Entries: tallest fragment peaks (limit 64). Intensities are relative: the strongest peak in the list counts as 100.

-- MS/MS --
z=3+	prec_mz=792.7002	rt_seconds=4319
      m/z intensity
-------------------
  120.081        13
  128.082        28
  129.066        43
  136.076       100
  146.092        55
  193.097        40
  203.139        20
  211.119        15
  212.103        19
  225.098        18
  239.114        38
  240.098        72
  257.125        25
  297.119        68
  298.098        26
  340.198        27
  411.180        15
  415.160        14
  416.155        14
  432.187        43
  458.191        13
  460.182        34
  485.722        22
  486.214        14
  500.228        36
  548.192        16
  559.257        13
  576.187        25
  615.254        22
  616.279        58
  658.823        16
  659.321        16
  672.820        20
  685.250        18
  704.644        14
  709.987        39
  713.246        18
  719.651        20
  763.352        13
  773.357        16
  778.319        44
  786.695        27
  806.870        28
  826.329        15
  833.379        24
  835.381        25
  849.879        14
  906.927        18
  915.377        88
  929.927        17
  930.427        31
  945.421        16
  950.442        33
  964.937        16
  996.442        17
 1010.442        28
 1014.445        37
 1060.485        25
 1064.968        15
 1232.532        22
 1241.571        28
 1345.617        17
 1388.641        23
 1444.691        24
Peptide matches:
1. QQGYSTVSHFNIVHYDC(cam)HLA: 99%
Modifications: carbamidomethylation on C17; Formula: C105H150N30O32S; Calculated monoisotopic mass: 2375.0753 Da; Error: +1.5 ppm; Bonds covered: 14 of 19; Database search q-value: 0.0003; Precursor neutral mass: 2375.079 Da; Termini: one end was not made by the enzyme; Stretches of unproven order: G3-Y4, T6-V7, N11-I12, L19-A20
Fragment annotation:
mz,ion
120.08,imm F
136.08,imm Y
203.14,y_2
225.10,int. SH
239.11,b_2-H2O
240.10,b_2-NH3
257.13,b_2
297.12,b_3-NH3
298.10,int. C(cam)H
340.20,y_3
411.18,int. C(cam)HL
416.16,int. HYD
458.19,y_7++
460.18,b_4-NH3
485.72,b_9-H2O++
486.21,b_9-NH3++
500.23,y_4
559.26,b_10-H2O++
576.19,int. HYDC(cam)
615.25,y_5
616.28,b_11-H2O++
672.82,b_12-H2O++
763.35,y_12++
778.32,y_6
786.70,precursor-H2O+++
806.87,y_13++
833.38,b_8-H2O
906.93,y_15++
915.38,y_7
929.93,b_16-H2O++
930.43,b_16-NH3++
950.44,y_16++
996.44,y_8-H2O
1010.44,b_17-NH3++
1014.45,y_8
1060.49,y_18++
1232.53,b_11-NH3
1241.57,y_10
1345.62,b_12-NH3
1388.64,y_11
1444.69,b_13-NH3

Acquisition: Proteolytic enzyme: trypsin. Recorded with HCD fragmentation (instrument: Orbitrap Exploris 480).